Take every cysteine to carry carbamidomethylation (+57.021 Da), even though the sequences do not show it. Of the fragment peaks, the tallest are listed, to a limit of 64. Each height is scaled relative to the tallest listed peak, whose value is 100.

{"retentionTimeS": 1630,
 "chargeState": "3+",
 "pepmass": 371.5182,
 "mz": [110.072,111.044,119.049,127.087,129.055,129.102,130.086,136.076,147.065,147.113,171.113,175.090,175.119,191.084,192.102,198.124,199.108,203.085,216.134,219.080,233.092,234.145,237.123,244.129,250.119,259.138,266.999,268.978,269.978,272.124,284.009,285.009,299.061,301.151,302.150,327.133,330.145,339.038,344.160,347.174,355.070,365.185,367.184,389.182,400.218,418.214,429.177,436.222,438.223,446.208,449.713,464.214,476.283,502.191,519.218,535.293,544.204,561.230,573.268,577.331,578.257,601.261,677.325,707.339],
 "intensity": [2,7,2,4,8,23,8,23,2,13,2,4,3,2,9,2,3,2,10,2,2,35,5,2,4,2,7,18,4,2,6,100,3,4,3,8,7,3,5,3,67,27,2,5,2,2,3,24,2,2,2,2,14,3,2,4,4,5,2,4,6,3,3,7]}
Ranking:
1) NYKGDVAMSK | 99%
Elemental formula: C47H77N13O16S | Monoisotopic mass: 1111.5332 Da | Precursor error: -0.4 ppm | Cleavages seen: 6 of 9 | Protein match: AP-1 complex subunit mu-2 (AP1M2, Q9Y6Q5) | Location: 20-29 | Observed mass: 1111.533 Da
Annotation: 129.102 -> y1-H2O+, 130.086 -> y1-NH3+, 136.076 -> imm Y, 147.113 -> y1+, 216.134 -> y2-H2O+, 234.145 -> y2+, 250.119 -> a2+, 272.124 -> int. GDV, 301.151 -> int. KGD, 347.174 -> y3-H2O+, 365.185 -> y3+, 389.182 -> b3-NH3+, 400.218 -> int. KGDV, 418.214 -> y4-H2O+, 436.222 -> y4+, 446.208 -> b4-NH3+, 464.214 -> int. YKGD, 535.293 -> y5+, 561.230 -> b5-NH3+, 578.257 -> b5+, 677.325 -> b6+, 707.339 -> y7+

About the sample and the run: In terms of species, the sample is from Homo sapiens. Proteins were subjected to digestion with trypsin. These are HCD spectra.